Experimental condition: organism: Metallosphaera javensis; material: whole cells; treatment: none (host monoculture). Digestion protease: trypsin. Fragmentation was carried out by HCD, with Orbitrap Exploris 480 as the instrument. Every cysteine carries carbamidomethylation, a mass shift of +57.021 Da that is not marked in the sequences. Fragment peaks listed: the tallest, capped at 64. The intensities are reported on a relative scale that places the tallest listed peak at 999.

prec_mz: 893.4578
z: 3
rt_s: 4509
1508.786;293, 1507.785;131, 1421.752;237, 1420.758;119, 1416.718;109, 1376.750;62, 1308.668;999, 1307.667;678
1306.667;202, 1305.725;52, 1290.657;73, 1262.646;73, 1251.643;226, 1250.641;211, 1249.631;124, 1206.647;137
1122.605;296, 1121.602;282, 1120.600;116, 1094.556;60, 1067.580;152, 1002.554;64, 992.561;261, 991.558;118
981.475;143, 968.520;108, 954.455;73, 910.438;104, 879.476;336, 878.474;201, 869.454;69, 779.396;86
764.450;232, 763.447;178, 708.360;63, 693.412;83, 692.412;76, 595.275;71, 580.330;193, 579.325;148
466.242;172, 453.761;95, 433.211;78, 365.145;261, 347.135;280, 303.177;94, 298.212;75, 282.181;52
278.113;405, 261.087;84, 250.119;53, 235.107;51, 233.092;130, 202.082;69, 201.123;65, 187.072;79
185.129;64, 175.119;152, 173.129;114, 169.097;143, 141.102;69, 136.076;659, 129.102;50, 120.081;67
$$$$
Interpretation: LTLFGEHAVVYGEPAIAMAISETMK
Probability correct: 90%
Modified residues: none | Formula: C121H192N28O36S2 | Mass error: +0.8 ppm | Intensity explained: 17% | Backbone bonds with an ion: 10 of 24 | Measured neutral mass: 2677.352 Da
Labelled peaks:
- y5, 595.275
- y6, 708.360
- y7, 779.396
- y8, 910.438
- y9, 981.475
- y10, 1094.556
- y12, 1262.646
- b8, 869.454
- b9, 968.520
- b10, 1067.580
- b13, 1416.718
- y1-18, 129.102
- F immonium, 120.081
- Y immonium, 136.076
Likely co-fragmented peptide: LALIAVGFGQAAIASSVAK (2+), giving b2 185.129, b3 298.212, y11 1002.554, y13 1206.647, y14 1305.725, y15 1376.750